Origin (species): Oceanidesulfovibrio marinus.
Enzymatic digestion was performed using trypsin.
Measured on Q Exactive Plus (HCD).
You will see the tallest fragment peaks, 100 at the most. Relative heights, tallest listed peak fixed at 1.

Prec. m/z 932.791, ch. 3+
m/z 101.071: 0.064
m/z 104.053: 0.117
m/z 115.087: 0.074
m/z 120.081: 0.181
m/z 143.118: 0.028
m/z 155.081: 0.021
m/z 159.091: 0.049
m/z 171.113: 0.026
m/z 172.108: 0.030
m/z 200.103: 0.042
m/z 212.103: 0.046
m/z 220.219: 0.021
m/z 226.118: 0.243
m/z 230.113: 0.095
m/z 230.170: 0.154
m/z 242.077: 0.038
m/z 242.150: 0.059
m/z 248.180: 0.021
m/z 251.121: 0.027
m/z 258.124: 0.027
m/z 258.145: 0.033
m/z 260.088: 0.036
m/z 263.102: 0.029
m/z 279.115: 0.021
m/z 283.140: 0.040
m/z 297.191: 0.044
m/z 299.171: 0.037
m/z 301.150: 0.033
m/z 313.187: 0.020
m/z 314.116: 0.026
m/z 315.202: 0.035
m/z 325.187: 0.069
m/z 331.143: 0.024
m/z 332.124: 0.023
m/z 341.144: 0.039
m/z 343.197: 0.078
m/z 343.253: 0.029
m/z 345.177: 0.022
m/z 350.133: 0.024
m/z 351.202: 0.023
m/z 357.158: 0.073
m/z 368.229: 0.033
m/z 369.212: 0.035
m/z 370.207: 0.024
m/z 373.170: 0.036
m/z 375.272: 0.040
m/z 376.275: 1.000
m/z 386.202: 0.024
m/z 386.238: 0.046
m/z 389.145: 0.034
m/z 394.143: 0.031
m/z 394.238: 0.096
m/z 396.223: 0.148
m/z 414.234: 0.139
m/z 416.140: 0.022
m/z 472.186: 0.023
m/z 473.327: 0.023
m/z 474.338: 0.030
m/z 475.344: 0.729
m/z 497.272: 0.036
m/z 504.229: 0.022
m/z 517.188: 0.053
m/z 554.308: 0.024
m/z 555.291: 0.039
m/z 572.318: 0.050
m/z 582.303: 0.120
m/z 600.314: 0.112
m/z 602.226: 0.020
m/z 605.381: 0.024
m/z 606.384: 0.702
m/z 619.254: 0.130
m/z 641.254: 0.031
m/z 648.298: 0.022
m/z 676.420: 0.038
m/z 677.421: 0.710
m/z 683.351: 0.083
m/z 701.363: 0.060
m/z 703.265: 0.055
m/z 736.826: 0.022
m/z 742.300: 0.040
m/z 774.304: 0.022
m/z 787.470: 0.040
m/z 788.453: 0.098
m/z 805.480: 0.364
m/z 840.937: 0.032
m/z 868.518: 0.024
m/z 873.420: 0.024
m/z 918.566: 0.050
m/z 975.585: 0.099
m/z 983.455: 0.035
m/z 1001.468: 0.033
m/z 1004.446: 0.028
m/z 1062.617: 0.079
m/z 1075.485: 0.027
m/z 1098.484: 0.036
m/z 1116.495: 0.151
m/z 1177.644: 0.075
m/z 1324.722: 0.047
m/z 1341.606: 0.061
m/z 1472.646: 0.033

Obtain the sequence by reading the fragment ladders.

Precursor (3+) at m/z 932.791: neutral mass 2795.351 Da.

The y series is read from the C-terminus and starts from water plus a proton (19.018):
y1 376.275: +357.257 = K(+229.16)
y2 475.344: +99.069 = V
y3 606.384: +131.040 = M
y4 677.421: +71.037 = A
y5 805.480: +128.059 = Q
y6 918.566: +113.086 = L/I
y7 975.585: +57.019 = G
y8 1062.617: +87.032 = S
y9 1177.644: +115.027 = D
y10 1324.722: +147.078 = F
From the last y ion to the whole peptide (MH+): 1471.64 = a gap that this step does not resolve

We read the b series from the N-terminus, starting from a proton (1.007):
b? 230.113: +229.106 = possibly Q + T (order not shown)
b? 343.197: +113.084 = L/I
b? 414.234: +71.037 = A
b? 600.314: +186.080 = W
b? 701.363: +101.049 = T
b? 1001.468: +300.105 = possibly H + Y, or N + W (order not shown)
b? 1116.495: +115.027 = D
b? 1341.606: +225.111 = possibly P + Q (order not shown)
b? 1472.646: +131.040 = M

From these steps alone: (229.106 Da)LAWT(300.105 Da)D(225.111 Da)MFDSGLQAMVK[TMT6plex]. I and L are not distinguished.

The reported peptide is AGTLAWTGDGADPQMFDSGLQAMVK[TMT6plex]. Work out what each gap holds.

The gap of 229.106 is AGT, calculated 229.106.
The gap of 300.105 is GDGA, calculated 300.107.
The gap of 225.111 is PQ, calculated 225.111.
The whole peptide comes to 2795.346 Da, against 2795.351 measured.

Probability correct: 99%
Peaks accounted for: y1 = 376.275; y2 = 475.344; y4 = 677.421; y3 = 606.384; y5 = 805.480; int. PQ = 226.118; imm. F = 120.081; intact tag = 230.170; b12 = 1116.495; b5-H2O = 396.223; b5 = 414.234; int. PQMFD = 619.254; b6-H2O = 582.303; imm. M = 104.053; b6 = 600.314; y7 = 975.585; y5-NH3 = 788.453; b3 = 230.113; b7-H2O = 683.351; y8 = 1062.617; b4 = 343.197; y9 = 1177.644; int. PQM = 357.158; b4-H2O = 325.187; a2 = 101.071; b14 = 1341.606; b7 = 701.363; int. LQ = 242.150; y6 = 918.566; a6 = 572.318; imm. W = 159.091; y10 = 1324.722; a5 = 386.238; b3-H2O = 212.103; int. QA = 200.103; int. DPQ = 341.144; int. DSG-H2O = 242.077; int. GLQ = 299.171; b12-H2O = 1098.484; int. DSGL = 373.170; int. DSG = 260.088; a4 = 315.202; b11-H2O = 983.455; b11 = 1001.468; int. SGL = 258.145; b15 = 1472.646; y13++ = 840.937; int. MFD = 394.143; int. QA-CO = 172.108; int. FD = 263.102; int. GL-CO = 143.118; int. AW = 258.124; int. MF-CO = 251.121; int. GL = 171.113; int. QAM = 331.143; int. FDS = 350.133; int. GLQA = 370.207; int. SGLQ = 386.202; int. FDS-H2O = 332.124; int. DPQM = 472.186; int. PQMF = 504.229; int. MF = 279.115; int. LQA = 313.187